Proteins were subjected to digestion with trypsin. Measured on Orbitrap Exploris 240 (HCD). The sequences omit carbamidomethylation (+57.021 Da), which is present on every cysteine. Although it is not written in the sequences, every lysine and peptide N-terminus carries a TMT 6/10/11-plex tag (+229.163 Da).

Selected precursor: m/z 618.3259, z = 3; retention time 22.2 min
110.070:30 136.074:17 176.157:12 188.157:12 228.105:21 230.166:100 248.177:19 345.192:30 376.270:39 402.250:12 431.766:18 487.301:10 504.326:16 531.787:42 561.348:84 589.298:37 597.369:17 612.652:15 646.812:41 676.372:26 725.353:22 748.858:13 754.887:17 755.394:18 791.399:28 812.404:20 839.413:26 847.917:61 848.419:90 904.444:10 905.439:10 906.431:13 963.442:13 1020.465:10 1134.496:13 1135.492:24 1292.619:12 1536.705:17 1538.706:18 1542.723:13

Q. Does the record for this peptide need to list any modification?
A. Yes; deamidation on N7.

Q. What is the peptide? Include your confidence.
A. {"DKTSGDN[+0.9840]DGQK": "confident, 99%"}

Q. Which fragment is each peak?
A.
| m/z | ion |
|---|---|
| 376.270 | y1 |
| 504.326 | y2 |
| 561.348 | y3 |
| 676.372 | y4 |
| 791.399 | y5 |
| 906.431 | y6 |
| 963.442 | y7 |
| 754.887 | y10++ |
| 345.192 | b1 |
| 402.250 | b3++ |
| 531.787 | b6++ |
| 589.298 | b7++ |
| 1292.619 | b8 |
| 646.812 | b8++ |
| 487.301 | y2-NH3 |
| 1134.496 | y9-NH3 |
| 612.652 | parent-NH3+++ |
| 230.166 | cleaved tag |
| 755.394 | y10++ iso1 |

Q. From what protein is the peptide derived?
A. Calmodulin regulator protein PCP4 (Pcp4, P63054), residues 14 to 24; number of other genes with the same peptide: 1.

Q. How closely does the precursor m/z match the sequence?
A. With a calculated m/z of 618.3334, the error comes to -12.1 ppm.

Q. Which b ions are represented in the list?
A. b1, b3, b6, b7 and b8.